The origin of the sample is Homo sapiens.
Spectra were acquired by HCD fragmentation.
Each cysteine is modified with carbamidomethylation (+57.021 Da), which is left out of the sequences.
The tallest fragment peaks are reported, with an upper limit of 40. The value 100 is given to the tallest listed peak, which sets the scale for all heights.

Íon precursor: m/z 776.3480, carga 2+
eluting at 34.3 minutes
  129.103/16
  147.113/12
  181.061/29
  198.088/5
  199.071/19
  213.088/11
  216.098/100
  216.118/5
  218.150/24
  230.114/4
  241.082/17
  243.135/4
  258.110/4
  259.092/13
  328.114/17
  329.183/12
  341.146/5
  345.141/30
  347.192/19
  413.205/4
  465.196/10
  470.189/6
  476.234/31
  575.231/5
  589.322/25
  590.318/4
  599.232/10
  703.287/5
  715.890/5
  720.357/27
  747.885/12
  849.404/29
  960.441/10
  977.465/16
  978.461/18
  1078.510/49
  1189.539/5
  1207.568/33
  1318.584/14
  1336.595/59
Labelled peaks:
129.103,y1-H2O
147.113,y1
198.088,b2-H2O
199.071,b2-NH3
216.098,b2
218.150,y2
230.114,internal-TQ
241.082,internal-EE-H2O
243.135,internal-LE
258.110,internal-QE
259.092,internal-EE
328.114,b3-NH3
329.183,y3-H2O
345.141,b3
347.192,y3
476.234,y4
575.231,b5
589.322,y5
703.287,b6
720.357,y6
849.404,y7
960.441,y8-NH3
977.465,y8
978.461,y8 13C
1078.510,y9
1189.539,y10-H2O
1318.584,y11-H2O
1336.595,y11
Putative peptide: SQEETQEMLEEAK
How sure: 99%
PTMs: none
Calculated mass: 1550.6770 Da
Precursor mass error: +2.9 ppm
Explained intensity: 81%
Protein match: Prefoldin subunit 4 (PFDN4, Q9NQP4)
Location: 79-91
Order not shown by the fragments: S1-Q2